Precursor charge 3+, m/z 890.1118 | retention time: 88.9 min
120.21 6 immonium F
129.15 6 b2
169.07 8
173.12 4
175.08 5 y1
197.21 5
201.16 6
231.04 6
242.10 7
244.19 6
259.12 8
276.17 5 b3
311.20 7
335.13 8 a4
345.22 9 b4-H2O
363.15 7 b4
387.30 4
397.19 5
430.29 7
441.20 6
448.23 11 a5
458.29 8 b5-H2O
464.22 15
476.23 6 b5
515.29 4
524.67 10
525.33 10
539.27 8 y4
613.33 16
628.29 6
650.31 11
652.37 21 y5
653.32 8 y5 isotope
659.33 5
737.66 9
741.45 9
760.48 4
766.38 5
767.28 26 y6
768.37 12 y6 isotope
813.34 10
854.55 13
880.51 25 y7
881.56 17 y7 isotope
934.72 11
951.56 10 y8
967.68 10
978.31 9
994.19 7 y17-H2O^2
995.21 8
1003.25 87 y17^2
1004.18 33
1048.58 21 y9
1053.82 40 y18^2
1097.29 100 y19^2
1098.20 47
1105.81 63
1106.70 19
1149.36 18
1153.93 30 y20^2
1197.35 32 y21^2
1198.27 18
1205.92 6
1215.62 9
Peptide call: AGFSLSTPFRPCIENPALDLSNYR (near certain)
Mods: none
Formula: C119H182N32O36S
Calculated mass: 2667.3115 Da
Mass error: +0.8 ppm
Share of listed intensity explained: 53%
Bonds covered: 13 of 23
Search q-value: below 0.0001

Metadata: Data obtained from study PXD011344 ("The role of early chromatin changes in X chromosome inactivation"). The analysed material came from Mus musculus. Sample details: strain: TX1072 female embryonic stem cell line or derived clone; material: embryonic stem cell nuclear extract; extract: anti-FLAG immunoprecipitation, on-bead digest. Enzyme used for proteolysis: trypsin. The peptide ions were fragmented by HCD; the mass spectrometer was Orbitrap Fusion. The fragment scans are low resolution (about ±0.5 m/z).